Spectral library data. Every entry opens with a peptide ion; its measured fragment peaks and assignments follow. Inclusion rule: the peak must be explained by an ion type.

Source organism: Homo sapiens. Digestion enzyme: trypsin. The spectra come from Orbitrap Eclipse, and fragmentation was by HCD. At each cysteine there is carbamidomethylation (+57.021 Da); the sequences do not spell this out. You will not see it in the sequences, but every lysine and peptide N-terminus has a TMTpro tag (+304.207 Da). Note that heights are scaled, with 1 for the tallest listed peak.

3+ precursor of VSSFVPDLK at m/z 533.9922
(120.081,0.47) F immonium
(185.092,0.27) internal PD-CO
(213.087,0.52) internal PD
(305.214,0.27) tag ion
(326.171,0.05) internal PDL
(376.288,0.13) a1+
(379.740,0.05) y4-H2O++
(388.745,0.24) y4++
(404.283,0.43) b1+
(451.320,1.00) y1+
(473.304,0.06) b2-H2O+
(491.315,0.21) b2+
(550.352,0.11) a3+
(560.336,0.42) b3-H2O+
(564.404,0.66) y2+
(578.347,0.78) b3+
(661.420,0.04) y3-H2O+
(679.430,0.47) y3+
(697.420,0.44) a4+
(707.404,0.29) b4-H2O+
(725.415,0.80) b4+
(758.472,0.02) y4-H2O+
(776.483,0.45) y4+
(796.487,0.07) a5+
(824.483,0.21) b5+
Match confidence: very strong

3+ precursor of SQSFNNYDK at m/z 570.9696
(120.081,0.89) F immonium
(136.075,0.55) Y immonium
(229.093,0.09) internal NN
(262.119,0.06) internal FN
(305.214,0.25) tag ion
(364.250,0.05) a1+
(392.246,0.38) b1+
(451.319,0.96) y1+
(492.309,0.11) a2+
(502.294,0.11) b2-H2O+
(520.305,0.52) b2+
(566.346,1.00) y2+
(579.341,0.24) a3+
(589.326,0.42) b3-H2O+
(590.309,0.12) b3-NH3+
(607.336,0.91) b3+
(726.410,0.20) a4+
(729.409,0.26) y3+
(736.394,0.09) b4-H2O+
(754.404,0.20) b4+
(826.425,0.10) y4-NH3+
(843.451,0.07) y4+
(868.445,0.19) b5+
(982.489,0.12) b6+
Match confidence: very strong

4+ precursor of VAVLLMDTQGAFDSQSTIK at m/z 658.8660
(120.080,0.10) F immonium
(187.143,0.05) internal TI-CO
(212.102,0.09) internal TQ-H2O
(215.138,0.04) internal TI
(217.081,0.05) internal DT
(230.112,0.08) internal TQ
(263.101,0.05) internal FD
(305.213,0.09) tag ion
(404.281,0.07) b1+
(421.170,0.04) internal AFDS
(451.318,1.00) y1+
(475.318,0.15) b2+
(564.402,0.23) y2+
(574.386,0.40) b3+
(665.448,0.10) y3+
(687.470,0.61) b4+
(752.481,0.13) y4+
(800.553,0.26) b5+
(931.592,0.04) b6+
(1046.621,0.05) b7+
Match confidence: very strong

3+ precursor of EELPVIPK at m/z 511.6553
(169.133,0.07) internal PV-CO
(197.128,0.06) internal PV
(274.689,0.48) y2++
(305.214,0.07) tag ion
(406.261,0.01) a1+
(434.256,0.08) b1+
(451.319,0.37) y1+
(535.303,0.04) a2+
(548.371,0.94) y2+
(563.298,0.39) b2+
(648.387,0.09) a3+
(658.371,0.04) b3-H2O+
(661.455,0.04) y3+
(676.381,1.00) b3+
(773.434,0.13) b4+
(844.507,0.12) a5+
(872.501,0.43) b5+
(957.591,0.01) a6+
(985.585,0.03) b6+
Match confidence: very strong